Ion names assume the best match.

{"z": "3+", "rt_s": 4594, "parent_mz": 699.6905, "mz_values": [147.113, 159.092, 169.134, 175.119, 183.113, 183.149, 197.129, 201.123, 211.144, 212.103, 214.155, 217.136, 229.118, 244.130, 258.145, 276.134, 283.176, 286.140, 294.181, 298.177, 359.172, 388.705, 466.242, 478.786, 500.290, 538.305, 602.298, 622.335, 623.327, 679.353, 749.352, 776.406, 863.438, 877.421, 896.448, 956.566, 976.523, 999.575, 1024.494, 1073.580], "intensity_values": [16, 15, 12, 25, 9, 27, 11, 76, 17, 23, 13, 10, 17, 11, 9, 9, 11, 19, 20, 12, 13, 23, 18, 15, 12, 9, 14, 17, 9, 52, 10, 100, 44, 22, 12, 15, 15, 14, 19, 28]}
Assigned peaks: y1 +R = 175.119, y4 +AYG = 466.242, y6 +GV = 622.335, y7 +G = 679.353, y8 +P = 776.406, y8^2 = 388.705, y9 +S = 863.438, y10 +L = 976.523, y11 +P = 1073.580, b2 +KD = 244.130, b5 +PNF = 602.298, b7 +FQ = 877.421, b8 +F = 1024.494, int LS-18 = 183.113, int PL-28 = 183.149, int LS = 201.123, int PL = 211.144, int PN = 212.103, int FQ = 276.134, int PLS = 298.177, int PNF = 359.172
Best hit: KDPNFFQFPLSPGGVAYGR
Conf.: very strong, 99%
Close rivals: n/a
Calculated monoisotopic mass: 2096.0480 Da
Precursor mass error: +0.8 ppm
Explained intensity: 70%
Bond coverage: 11 of 18
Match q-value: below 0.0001
Protein's organism: Dreissena polymorpha
Precursor neutral mass: 2096.050 Da
Order not fixed by the main ion series: K1-D2, P3-F5, F6-Q7, G14-V15, A16-G18

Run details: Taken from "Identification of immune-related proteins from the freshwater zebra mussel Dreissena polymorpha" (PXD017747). Source species: Dreissena polymorpha. The enzyme used for digestion was trypsin. Data acquired on Q Exactive HF.